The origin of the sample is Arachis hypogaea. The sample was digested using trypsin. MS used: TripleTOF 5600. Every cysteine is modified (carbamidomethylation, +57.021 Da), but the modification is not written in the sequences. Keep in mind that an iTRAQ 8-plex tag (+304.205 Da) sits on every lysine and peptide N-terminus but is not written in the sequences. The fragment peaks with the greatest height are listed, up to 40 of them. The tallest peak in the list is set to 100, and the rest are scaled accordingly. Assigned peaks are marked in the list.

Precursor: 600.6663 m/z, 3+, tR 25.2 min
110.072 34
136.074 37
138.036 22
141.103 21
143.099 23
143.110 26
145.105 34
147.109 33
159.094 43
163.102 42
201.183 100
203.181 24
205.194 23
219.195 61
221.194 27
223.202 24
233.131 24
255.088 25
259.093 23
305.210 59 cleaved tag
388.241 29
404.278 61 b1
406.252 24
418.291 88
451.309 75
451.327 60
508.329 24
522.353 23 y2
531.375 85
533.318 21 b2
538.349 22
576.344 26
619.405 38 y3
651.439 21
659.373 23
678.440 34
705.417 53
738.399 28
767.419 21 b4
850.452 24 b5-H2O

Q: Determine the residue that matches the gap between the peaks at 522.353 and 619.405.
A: The step is 97.052; proline (P) has residue mass 97.053 and matches it.

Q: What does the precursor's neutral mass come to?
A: Result 1798.977 Da; calc: (m/z − 1.00728) × 3.

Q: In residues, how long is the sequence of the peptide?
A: The peptide has 11 residues.

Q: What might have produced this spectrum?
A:
* VESFTVVDPAK (99%)

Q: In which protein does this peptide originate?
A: Dolichyl-diphosphooligosaccharide--protein glycosyltransferase subunit 1 (Ahy_A09g041478, A0A445BCW2), residues 187 to 197; number of other genes with the same peptide: 1.